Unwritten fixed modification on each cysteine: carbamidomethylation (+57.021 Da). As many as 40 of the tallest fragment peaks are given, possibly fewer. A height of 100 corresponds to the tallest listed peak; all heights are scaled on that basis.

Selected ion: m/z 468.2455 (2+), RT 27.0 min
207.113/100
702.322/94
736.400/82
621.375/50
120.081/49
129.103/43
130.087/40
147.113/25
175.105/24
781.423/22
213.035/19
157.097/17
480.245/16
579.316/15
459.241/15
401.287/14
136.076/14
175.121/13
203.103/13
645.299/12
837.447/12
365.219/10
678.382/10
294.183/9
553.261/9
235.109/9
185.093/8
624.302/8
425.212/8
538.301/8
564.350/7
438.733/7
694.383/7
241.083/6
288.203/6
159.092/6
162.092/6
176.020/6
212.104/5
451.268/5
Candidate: QEVVDAFK (very strong)
Modifications: none
Chemical formula: C42H66N10O14
Monoisotopic mass: 934.4760 Da
Precursor mass error: +0.5 ppm
Matched intensity: 31%
Source protein: Aflatoxin B1 aldehyde reductase member 3 (akr7a3, Q6DHD5)
Protein positions: 301-308
Measured neutral mass: 934.476 Da
Residues whose order the peaks leave open: Q1-E2
Peaks accounted for: {"y1": 147.113, "y2": 294.183, "y3": 365.219, "y4": 480.245, "y5": 579.316, "y6": 678.382, "y1-H2O": 129.103, "y1-NH3": 130.087, "b2-NH3": 241.083, "b5-H2O": 553.261, "b6-H2O": 624.302, "parent-H2O++": 459.241, "immonium F": 120.081}

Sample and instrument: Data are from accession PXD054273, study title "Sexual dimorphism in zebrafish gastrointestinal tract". Taxonomy: Danio rerio. The proteins were cleaved with trypsin. Fragment spectra were generated by HCD and measured on Q Exactive HF.